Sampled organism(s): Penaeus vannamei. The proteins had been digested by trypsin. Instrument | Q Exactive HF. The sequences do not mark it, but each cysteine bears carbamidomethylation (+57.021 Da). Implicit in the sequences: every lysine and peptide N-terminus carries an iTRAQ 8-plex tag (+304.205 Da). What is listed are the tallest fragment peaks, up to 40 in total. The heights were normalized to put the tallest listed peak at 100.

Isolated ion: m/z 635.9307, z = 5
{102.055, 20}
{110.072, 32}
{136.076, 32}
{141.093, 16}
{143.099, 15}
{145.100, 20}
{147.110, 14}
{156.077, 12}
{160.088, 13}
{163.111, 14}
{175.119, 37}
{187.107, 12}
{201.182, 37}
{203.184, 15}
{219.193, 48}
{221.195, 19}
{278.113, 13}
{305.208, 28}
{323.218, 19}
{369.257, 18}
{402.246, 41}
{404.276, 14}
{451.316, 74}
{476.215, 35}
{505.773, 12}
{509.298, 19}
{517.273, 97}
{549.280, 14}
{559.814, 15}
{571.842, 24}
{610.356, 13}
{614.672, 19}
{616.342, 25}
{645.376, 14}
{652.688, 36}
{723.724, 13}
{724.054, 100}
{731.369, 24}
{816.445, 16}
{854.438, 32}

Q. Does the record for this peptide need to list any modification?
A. No, none to report.

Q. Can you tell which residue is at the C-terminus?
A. Arginine, i.e. R.

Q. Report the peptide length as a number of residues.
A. The peptide is 23 residues long.

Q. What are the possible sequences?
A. KYGGQFPSRPDNVNFEDVDGVAR [near certain]

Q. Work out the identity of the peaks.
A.
m/z 517.273: y5+
m/z 402.246: y4+
m/z 175.119: y1+
m/z 652.688: b12+++
m/z 136.076: immonium Y
m/z 616.342: y6+
m/z 571.842: b5++
m/z 731.369: y7+
m/z 102.055: immonium E
m/z 614.672: b11+++
m/z 369.257: b1++
m/z 645.376: b6++
m/z 278.113: int(YGG)
m/z 723.724: b14+++

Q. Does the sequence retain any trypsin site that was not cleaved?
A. 1 missed, following K1.

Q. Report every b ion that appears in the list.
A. b1, b5, b6, b11, b12 and b14.

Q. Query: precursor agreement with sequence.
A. The calculated m/z equals 635.9334; accordingly, the error equals -4.3 ppm.

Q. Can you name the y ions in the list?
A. y1, y4, y5, y6 and y7.